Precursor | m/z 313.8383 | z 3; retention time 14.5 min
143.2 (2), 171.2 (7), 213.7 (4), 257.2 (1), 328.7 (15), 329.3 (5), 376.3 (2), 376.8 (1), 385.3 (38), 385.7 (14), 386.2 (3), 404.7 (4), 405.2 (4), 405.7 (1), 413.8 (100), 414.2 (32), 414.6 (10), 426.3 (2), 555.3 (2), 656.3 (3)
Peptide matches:
1. LGITENHR [near certain]
PTMs: none
Chemical formula: C39H66N14O13
Monoisotopic mass: 938.4934 Da
Precursor mass error: -0.3 ppm
Bonds covered: 5 of 7
Source protein: Small ribosomal subunit protein uS3 (rpsC, B7GND4)
Residues: 12-19
Taxon: Bifidobacterium longum
Fragment matches: y7++ at 413.8, b4 or y6++ at 385.3, y5++ at 328.7, b2 at 171.2, y7-H2O++ at 404.7, y5 at 656.3, a2 at 143.2, y6-H2O++ at 376.3, y4 at 555.3, y3 at 426.3

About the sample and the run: Species listed for the study: Bifidobacterium longum subsp. infantis and Bifidobacterium longum subsp. infantis ATCC 15697 = JCM 1222 = DSM 20088. Sample details: strain: ATCC 15697 (UMA 272); material: cells; medium: modified MRS with L-cysteine 0.03% only; time: mid-exponential phase. Proteins were cut into peptides with trypsin. The measurements were made on Orbitrap Fusion. MS2 resolution: low (0.5 m/z tolerance).